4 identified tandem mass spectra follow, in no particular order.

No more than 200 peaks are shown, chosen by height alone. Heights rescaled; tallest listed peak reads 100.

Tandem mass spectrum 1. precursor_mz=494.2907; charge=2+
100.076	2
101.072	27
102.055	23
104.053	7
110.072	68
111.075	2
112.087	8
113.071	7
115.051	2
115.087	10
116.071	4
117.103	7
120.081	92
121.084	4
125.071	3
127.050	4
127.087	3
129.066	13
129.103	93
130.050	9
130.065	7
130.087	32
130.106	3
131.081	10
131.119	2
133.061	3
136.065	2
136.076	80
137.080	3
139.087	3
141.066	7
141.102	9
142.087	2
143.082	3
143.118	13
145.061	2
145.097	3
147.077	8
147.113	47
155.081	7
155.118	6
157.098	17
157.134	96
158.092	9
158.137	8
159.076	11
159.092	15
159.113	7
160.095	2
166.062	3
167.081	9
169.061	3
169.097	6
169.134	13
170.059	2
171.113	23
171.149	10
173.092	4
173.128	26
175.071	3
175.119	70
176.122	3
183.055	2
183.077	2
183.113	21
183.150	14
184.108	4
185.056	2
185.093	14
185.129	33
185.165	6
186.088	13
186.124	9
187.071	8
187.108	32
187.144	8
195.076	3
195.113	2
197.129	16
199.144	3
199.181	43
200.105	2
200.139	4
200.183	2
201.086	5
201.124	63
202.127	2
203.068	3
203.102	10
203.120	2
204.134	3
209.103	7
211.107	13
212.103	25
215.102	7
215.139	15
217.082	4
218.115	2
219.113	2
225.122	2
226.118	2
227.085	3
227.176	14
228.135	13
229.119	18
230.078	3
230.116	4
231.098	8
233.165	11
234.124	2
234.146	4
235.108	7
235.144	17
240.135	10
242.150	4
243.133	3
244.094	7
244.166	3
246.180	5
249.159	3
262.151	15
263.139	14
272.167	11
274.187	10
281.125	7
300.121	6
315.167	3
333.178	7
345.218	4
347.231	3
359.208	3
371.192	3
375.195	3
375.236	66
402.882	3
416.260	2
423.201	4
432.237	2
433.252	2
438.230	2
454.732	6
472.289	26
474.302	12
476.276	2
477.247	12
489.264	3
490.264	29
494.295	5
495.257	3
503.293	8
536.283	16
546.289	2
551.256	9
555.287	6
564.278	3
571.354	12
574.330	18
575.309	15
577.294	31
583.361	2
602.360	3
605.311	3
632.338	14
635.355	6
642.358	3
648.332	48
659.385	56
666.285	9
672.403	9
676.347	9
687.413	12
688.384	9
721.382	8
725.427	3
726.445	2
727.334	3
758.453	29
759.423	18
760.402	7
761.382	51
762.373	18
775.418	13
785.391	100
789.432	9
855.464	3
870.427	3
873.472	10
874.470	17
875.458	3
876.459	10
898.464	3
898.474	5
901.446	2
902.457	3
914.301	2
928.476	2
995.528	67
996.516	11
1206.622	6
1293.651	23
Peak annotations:
  101.072 Q immonium
  102.055 a_1
  112.087 R-NH3 immonium
  158.092 y_1-NH3
  175.119 y_1
  176.122 y_1 M+1
  201.124 a_2
  202.127 a_2 M+1
  211.107 b_2-H2O
  229.119 b_2
  262.151 y_2
  375.236 y_3
  474.302 y_4
  602.360 y_5
  642.358 y_6-NH3
  659.385 y_6
  725.427 b_7
  758.453 y_7
Interpretation: EVVGQVLSR at M+1
P(correct): 0.90

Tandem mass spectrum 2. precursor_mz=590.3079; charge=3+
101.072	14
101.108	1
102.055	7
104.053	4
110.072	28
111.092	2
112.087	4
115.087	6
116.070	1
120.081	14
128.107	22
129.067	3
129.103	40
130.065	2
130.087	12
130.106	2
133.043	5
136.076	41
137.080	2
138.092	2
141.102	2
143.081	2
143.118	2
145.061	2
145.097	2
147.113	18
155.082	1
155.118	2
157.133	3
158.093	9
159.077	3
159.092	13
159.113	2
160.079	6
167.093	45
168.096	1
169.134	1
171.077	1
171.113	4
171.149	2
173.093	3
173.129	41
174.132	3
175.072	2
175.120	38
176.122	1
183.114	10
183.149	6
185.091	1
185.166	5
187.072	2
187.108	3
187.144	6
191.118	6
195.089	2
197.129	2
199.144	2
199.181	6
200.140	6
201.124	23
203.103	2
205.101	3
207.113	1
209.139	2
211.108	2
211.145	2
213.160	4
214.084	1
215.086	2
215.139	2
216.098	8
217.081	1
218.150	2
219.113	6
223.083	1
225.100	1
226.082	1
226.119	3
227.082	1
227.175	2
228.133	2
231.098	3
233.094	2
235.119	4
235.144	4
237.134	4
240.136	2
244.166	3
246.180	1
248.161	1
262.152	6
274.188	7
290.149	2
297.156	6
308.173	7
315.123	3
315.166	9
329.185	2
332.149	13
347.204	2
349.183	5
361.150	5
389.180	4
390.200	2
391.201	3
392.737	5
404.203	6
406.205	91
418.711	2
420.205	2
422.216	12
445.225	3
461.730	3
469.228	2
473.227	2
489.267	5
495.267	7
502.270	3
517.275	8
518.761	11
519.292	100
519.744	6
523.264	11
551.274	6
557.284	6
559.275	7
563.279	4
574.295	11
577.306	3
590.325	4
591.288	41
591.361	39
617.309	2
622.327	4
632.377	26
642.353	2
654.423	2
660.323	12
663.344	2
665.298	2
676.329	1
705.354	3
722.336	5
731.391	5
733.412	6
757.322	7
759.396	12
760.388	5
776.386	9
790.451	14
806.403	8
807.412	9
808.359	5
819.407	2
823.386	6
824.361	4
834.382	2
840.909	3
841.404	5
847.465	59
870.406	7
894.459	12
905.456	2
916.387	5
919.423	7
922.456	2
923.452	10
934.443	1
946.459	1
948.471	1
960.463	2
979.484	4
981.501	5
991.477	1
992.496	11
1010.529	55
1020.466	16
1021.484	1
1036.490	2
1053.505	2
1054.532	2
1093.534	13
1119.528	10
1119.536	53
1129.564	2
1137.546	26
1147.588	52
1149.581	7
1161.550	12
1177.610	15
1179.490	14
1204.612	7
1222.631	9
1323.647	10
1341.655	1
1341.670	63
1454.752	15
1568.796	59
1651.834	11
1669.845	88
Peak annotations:
  110.072 H immonium
  112.087 R-NH3 immonium
  136.076 Y immonium
  137.080 Y immonium M+1
  143.118 internal-LG-CO
  145.061 internal-GS
  158.093 y_1-NH3
  159.077 internal-GT
  171.113 internal-LG
  173.129 a_2
  174.132 a_2 M+1
  175.072 internal-SS
  175.120 y_1
  176.122 y_1 M+1
  183.114 b_2-H2O
  187.144 internal-TI-CO
  197.129 internal-TI-H2O
  199.181 internal-IL-CO
  200.140 internal-NI-CO
  201.124 b_2
  215.139 internal-TI
  216.098 internal-TN
  227.175 internal-IL
  228.133 internal-NI
  262.152 y_2
  297.156 b_3-H2O
  308.173 internal-IH(cam)
  315.166 b_3
  329.185 internal-TNI
  332.149 internal-H(cam)H
  349.183 y_3
  389.180 y_4-NH3
  406.205 y_4
  422.216 internal-NIH(cam)
  461.730 b_7++
  519.292 y_5
  523.264 internal-TNIH(cam)
  557.284 y_15+++
  559.275 internal-NIH(cam)H
  574.295 y_11++
  617.309 b_11-NH3++
  622.327 b_5
  632.377 y_6
  759.396 b_6
  776.386 y_14-NH3++
  790.451 y_8
  847.465 y_9
  894.459 a_7
  922.456 b_7
  979.484 b_8
  1010.529 y_10
  1036.490 b_9
  1119.536 b_10-H2O
  1137.546 b_10
  1147.588 y_11
  1323.647 y_12-H2O
  1341.670 y_12
  1454.752 y_13
  1568.796 y_14
  1651.834 y_15-H2O
  1669.845 y_15
Interpretation: VTNIH(cam)HYGGTILGSSR
P(correct): 0.85

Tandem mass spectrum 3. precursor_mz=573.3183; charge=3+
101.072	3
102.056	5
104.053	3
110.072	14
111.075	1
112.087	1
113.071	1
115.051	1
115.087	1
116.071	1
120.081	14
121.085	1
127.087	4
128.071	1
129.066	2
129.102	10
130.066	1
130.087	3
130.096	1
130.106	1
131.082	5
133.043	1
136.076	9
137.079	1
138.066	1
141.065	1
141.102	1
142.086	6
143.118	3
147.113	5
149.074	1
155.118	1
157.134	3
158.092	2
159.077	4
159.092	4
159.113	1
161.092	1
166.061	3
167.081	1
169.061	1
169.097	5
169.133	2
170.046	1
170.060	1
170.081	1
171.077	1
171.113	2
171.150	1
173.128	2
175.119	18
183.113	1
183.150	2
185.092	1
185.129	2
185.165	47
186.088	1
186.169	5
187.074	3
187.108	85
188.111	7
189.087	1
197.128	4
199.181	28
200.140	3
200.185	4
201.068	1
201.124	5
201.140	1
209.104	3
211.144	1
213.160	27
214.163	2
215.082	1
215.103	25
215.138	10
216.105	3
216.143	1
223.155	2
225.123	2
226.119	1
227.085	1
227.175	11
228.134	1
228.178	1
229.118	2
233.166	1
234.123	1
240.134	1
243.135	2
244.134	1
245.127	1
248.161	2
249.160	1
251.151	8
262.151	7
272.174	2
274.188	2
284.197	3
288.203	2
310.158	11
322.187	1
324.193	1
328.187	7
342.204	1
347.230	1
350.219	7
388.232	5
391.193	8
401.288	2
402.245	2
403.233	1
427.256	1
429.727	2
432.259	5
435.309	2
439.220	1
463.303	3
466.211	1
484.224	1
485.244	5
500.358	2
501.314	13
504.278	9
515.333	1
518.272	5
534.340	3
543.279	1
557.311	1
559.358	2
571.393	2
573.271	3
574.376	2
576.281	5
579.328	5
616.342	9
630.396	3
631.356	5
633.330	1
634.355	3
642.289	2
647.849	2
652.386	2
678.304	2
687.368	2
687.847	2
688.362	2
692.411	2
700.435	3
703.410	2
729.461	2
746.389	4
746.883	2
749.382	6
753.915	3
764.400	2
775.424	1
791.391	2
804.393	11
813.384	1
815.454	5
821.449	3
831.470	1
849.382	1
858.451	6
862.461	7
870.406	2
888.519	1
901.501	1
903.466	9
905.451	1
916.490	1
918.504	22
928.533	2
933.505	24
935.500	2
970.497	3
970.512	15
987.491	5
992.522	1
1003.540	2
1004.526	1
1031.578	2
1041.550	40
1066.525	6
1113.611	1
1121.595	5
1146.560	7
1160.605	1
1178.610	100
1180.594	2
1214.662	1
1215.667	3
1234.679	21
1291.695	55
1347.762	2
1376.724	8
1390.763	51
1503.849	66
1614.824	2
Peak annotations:
  110.072 H immonium
  111.075 H immonium M+1
  112.087 R-NH3 immonium
  158.092 y_1-NH3
  175.119 y_1
  185.165 internal-VI-CO
  186.169 internal-VI-CO M+1
  187.108 a_2
  188.111 a_2 M+1
  200.140 internal-IN-CO
  201.124 internal-DI-CO
  209.104 internal-HA
  213.160 internal-VI
  214.163 internal-VI M+1
  215.103 b_2
  216.105 b_2 M+1
  223.155 internal-IH-CO
  228.134 internal-IN
  229.118 internal-DI
  251.151 internal-IH
  274.188 y_2
  322.187 internal-IHA
  328.187 b_3
  350.219 internal-VIH
  388.232 y_3
  427.256 b_4
  463.303 internal-IVIH
  501.314 y_4
  616.342 y_5
  678.304 internal-HAK(bio)D
  687.368 y_10-NH3++
  970.512 y_6
  1041.550 y_7
  1160.605 y_8-H2O
  1178.610 y_8
  1291.695 y_9
  1390.763 y_10
  1503.849 y_11
Interpretation: DVIVIHAK(bio)DINVR
P(correct): 0.90

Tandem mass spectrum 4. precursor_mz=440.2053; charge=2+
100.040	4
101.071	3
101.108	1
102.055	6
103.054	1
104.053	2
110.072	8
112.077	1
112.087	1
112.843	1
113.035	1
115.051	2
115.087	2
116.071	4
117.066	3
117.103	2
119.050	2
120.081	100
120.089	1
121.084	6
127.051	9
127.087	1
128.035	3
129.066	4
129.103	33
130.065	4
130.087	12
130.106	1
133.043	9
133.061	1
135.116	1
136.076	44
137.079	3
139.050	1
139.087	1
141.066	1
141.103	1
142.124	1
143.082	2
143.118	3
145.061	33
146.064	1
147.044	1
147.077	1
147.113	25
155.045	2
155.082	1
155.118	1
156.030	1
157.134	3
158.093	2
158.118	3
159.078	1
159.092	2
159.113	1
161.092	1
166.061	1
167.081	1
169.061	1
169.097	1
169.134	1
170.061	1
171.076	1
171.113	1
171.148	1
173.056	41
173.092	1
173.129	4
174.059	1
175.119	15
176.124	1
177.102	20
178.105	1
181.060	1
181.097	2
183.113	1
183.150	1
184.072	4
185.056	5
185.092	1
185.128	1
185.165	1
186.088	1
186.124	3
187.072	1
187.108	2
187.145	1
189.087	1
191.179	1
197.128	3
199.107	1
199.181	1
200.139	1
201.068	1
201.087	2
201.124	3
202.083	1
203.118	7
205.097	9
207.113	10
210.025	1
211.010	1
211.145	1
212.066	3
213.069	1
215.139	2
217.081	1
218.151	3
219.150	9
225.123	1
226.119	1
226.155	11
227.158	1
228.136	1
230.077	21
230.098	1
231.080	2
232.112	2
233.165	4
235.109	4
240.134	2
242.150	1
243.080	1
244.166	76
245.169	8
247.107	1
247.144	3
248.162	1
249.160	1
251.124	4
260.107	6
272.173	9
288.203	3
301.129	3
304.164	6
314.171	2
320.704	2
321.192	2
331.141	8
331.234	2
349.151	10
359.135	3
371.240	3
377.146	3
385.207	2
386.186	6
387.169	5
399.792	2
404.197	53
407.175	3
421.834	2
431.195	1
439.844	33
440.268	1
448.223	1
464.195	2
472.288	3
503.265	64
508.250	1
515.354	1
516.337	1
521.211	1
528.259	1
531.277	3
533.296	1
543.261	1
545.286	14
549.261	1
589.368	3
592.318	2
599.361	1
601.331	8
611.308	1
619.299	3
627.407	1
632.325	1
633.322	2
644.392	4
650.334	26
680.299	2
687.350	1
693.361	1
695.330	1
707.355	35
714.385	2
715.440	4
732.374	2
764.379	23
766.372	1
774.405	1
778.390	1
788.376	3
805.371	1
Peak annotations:
  101.108 K immonium
  115.051 internal-GG
  120.081 F immonium
  121.084 F immonium M+1
  129.103 y_1-H2O
  130.087 y_1-NH3
  130.106 y_1-H2O M+1
  133.043 C(cam) immonium
  145.061 a_2
  146.064 a_2 M+1
  147.113 y_1
  155.045 b_2-H2O
  156.030 b_2-NH3
  173.056 b_2
  174.059 b_2 M+1
  177.102 internal-GF-CO
  178.105 internal-GF-CO M+1
  202.083 a_3
  205.097 internal-GF
  212.066 b_3-H2O
  213.069 b_3-H2O M+1
  219.150 internal-FV-CO
  226.155 y_2-H2O
  227.158 y_2-H2O M+1
  230.077 b_3
  231.080 b_3 M+1
  232.112 internal-VC(cam)-CO
  244.166 y_2
  245.169 y_2 M+1
  247.144 internal-FV
  260.107 internal-VC(cam)
  304.164 internal-GFV
  349.151 a_4
  359.135 b_4-H2O
  377.146 b_4
  386.186 y_3-H2O
  387.169 y_3-NH3
  404.197 y_3
  407.175 internal-FVC(cam)
  464.195 internal-GFVC(cam)
  503.265 y_4
  650.334 y_5
  707.355 y_6
  764.379 y_7
Interpretation: N(deam)GGFVC(cam)PK
P(correct): 0.99

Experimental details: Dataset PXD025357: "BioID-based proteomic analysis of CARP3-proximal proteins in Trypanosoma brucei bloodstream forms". The biological material was derived from Trypanosoma brucei. BioID streptavidin enrichment; short SDS-PAGE single band, reduction, alkylation, in-gel trypsin digest; nanoLC C18 108 min gradient on Q Exactive, positive mode, top-12 data-dependent HCD. Enzyme: trypsin. Measured on Q Exactive. Where isotope peaks gave a fragment's charge, it was converted to its singly charged m/z.